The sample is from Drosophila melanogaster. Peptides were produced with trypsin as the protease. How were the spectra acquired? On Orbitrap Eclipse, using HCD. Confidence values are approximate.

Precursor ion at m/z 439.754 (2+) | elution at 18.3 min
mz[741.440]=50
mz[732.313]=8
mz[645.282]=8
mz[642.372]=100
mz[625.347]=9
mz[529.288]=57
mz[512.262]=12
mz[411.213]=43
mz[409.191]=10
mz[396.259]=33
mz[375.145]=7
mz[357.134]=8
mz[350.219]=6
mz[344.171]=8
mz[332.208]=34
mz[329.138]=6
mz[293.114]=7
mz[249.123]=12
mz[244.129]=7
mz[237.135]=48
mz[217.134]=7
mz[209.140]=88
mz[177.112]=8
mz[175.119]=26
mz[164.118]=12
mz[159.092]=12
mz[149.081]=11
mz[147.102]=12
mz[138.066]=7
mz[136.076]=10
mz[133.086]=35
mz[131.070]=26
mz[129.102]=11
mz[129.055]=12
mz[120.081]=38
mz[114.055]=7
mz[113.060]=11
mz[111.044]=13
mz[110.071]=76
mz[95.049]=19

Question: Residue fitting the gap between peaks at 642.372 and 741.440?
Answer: For a gap of 99.068, the match is valine (V), with residue mass 99.068.

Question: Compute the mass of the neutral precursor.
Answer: 877.493 Da [(m/z − 1.00728) × 2].

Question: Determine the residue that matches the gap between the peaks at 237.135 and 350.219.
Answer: The separation is 113.084, consistent with leucine or isoleucine (L/I) at residue mass 113.084.

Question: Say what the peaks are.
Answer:
175.119  y1+ +R
529.288  y4+ +PAW
642.372  y5+ +L
741.440  y6+ +V
237.135  b2+ +HV
350.219  b3+ +L
344.171  y2-NH3+
512.262  y4-NH3+
625.347  y5-NH3+
332.208  b3-H2O+
209.140  a2+
110.071  H immonium
159.092  W immonium

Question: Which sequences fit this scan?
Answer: HVLPAWR (strong)

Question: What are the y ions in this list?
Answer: y1, y4, y5 and y6.

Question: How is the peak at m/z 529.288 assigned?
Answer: m/z 529.288 is y4+: the last 4 residues (PAWR), charge 1+.

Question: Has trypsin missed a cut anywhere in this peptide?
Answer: It has none.